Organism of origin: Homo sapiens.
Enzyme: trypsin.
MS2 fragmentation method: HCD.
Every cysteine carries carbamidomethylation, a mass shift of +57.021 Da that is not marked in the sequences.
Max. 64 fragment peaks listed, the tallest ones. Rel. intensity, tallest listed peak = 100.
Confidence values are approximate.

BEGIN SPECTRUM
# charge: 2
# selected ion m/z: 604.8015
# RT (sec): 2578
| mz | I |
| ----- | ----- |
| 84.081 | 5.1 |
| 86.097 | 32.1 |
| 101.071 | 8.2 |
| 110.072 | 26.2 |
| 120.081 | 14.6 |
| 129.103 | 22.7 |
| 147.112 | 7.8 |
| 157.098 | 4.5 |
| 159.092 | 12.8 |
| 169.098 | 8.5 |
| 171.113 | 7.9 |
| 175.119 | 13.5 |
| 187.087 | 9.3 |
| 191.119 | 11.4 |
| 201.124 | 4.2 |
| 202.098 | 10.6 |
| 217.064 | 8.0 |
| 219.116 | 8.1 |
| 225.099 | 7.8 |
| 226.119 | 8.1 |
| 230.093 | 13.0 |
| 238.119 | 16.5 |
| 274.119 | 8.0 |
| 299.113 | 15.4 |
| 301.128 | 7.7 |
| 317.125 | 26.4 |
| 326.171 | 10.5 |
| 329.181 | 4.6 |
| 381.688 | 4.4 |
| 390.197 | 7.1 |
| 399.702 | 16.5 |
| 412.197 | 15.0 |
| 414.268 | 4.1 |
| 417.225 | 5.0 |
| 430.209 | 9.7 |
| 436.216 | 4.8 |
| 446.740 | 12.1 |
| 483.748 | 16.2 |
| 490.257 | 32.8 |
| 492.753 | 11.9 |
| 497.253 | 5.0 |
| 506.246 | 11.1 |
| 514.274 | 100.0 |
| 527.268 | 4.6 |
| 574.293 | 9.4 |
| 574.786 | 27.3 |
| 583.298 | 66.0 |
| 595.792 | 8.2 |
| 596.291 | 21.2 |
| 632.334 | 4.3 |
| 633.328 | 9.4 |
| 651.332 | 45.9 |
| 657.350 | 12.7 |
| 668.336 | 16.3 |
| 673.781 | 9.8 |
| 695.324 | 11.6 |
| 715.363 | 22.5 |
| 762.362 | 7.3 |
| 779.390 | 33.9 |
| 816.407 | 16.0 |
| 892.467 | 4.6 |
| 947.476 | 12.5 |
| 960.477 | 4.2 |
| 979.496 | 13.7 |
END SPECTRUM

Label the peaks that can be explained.
175.119 (y1), 417.225 (y4), 514.274 (y5), 651.332 (y6), 326.171 (y6^2), 779.390 (y7), 390.197 (y7^2), 892.467 (y8), 446.740 (y8^2), 490.257 (y9^2), 230.093 (b1), 317.125 (b2), 430.209 (b3), 695.324 (b5), 497.253 (y5-NH3), 762.362 (y7-NH3), 381.688 (y7-NH3^2), 299.113 (b2-H2O), 412.197 (b3-H2O), 202.098 (a1), 595.792 (p-H2O^2), 596.291 (p-NH3^2), 201.124 (int(SI)), 329.181 (int(SIQ)), 86.097 (Imm-L/I), 101.071 (Imm-Q), 110.072 (Imm-H), 159.092 (Imm-W)

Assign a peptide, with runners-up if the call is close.
(+43.01)-WSIQHPGGQR
Reliability: firm, 99%

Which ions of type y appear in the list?
y1, y4, y5, y6, y7, y8 and y9.

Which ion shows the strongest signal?
The peak at m/z 514.274 comes from y5, that is, the last 5 residues (PGGQR), charge 1+.